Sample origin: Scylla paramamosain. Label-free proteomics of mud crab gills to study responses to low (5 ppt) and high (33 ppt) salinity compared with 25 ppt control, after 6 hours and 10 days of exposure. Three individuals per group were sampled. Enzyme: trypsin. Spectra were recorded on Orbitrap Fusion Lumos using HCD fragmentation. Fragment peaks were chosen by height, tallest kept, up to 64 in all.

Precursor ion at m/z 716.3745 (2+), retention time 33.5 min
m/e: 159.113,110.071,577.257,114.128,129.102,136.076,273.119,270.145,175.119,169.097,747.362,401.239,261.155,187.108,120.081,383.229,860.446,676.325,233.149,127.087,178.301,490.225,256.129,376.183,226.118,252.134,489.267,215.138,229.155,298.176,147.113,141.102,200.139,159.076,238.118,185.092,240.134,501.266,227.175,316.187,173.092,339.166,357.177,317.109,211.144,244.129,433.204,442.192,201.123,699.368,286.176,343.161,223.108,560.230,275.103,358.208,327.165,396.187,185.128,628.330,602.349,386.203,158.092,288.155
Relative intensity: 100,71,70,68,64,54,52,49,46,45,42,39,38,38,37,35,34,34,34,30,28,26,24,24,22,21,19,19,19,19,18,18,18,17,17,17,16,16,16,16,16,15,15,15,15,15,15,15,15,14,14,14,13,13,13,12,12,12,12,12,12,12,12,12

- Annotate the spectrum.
  159.113 a2; 577.257 y6; 129.102 y1-H2O; 273.119 int TGN; 270.145 b3-H2O; 169.097 b2-H2O; 747.362 y8; 261.155 y2; 187.108 b2; 860.446 y9; 676.325 y7; 490.225 y5; 376.183 y3; 147.113 y1; 317.109 int SGGD; 244.129 y2-NH3; 433.204 y4; 442.192 b5-NH3; 560.230 y6-NH3; 327.165 b4-H2O; 386.203 int TGNI; 288.155 b3

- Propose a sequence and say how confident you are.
  SVTGNILAVSGGDNK
Est. probability: 0.99
Other candidates: n/a